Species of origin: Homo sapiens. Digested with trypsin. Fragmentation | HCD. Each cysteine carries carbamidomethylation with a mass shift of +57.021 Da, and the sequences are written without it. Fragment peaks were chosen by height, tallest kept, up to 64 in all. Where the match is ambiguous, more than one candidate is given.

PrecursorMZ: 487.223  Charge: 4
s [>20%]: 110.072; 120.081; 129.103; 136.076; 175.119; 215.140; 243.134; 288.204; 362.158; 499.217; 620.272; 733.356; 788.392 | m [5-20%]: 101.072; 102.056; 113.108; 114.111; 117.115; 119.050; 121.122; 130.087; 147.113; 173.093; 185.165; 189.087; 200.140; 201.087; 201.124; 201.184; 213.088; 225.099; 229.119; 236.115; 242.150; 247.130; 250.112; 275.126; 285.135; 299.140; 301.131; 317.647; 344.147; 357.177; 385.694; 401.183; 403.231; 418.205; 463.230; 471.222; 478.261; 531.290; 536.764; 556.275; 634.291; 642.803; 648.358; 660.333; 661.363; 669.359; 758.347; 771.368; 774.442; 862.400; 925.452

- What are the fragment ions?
  175.12 [y1 +R], 418.21 [y3 +QD], 531.29 [y4 +L], 660.33 [y5 +E], 788.39 [y6 +Q], 925.45 [y7 +H], 463.23 [y7^2], 536.76 [y8^2 +F], 642.80 [y10^2 +PD], 225.10 [b2 +SH], 362.16 [b3 +H], 499.22 [b4 +H], 250.11 [b4^2], 401.18 [y3-NH3], 771.37 [y6-NH3], 385.69 [y6-H2O^2], 634.29 [y10-NH3^2], 344.15 [b3-H2O], 471.22 [a4], 213.09 [internal PD], 215.14 [internal EL-CO], 242.15 [internal LQ], 243.13 [internal EL], 247.13 [internal HH-CO], 275.13 [internal HH], 285.14 [internal FH], 301.13 [internal HY], 357.18 [internal LQD], 101.07 [imm(Q)], 102.06 [imm(E)], 110.07 [imm(H)], 120.08 [imm(F)], 136.08 [imm(Y)]

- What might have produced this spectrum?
  SHHHYPDFHQELQDR
Est. probability: 0.99

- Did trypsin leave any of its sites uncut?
  The peptide contains none.

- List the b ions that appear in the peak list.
  b2, b3 and b4.